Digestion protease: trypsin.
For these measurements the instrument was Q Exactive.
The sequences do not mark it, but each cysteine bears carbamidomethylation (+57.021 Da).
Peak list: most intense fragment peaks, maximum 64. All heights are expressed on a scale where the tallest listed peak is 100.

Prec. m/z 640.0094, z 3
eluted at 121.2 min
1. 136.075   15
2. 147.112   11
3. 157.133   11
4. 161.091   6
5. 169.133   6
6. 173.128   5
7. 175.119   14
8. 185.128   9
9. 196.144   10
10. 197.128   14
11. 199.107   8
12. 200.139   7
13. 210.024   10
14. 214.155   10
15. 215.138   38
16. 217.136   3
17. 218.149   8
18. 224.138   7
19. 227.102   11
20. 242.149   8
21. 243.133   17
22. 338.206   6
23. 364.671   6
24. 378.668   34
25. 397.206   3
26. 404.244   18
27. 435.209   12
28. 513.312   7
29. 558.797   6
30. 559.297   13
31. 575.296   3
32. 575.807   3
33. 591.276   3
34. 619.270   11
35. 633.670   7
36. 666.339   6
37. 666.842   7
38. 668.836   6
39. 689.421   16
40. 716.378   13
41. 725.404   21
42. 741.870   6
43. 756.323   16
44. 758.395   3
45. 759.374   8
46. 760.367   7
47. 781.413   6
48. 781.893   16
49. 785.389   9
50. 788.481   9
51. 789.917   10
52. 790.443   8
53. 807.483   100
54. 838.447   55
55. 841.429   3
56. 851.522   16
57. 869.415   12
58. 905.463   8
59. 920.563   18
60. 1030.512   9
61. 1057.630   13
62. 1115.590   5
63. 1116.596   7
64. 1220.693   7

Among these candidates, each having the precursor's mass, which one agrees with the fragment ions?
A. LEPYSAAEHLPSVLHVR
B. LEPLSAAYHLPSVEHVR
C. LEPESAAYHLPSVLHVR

Candidate C. Matched b and y ions: 8 for A, 4 for B and 10 for C.

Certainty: almost certain, 99%
Labelled peaks: y(1) 175.119 | y(7) 807.483 | y(7)(2+) 404.244 | y(8) 920.563 | y(9) 1057.630 | y(10) 1220.693 | y(13)(2+) 725.404 | y(14)(2+) 789.917 | y(15)(2+) 838.447 | y(15)(3+) 559.297 | b(2) 243.133 | y(7)-NH3 790.443 | y(14)-NH3(2+) 781.413 | a(2) 215.138 | internal EP-CO 199.107 | internal EP 227.102 | internal PESAAY 619.270 | imm Y 136.075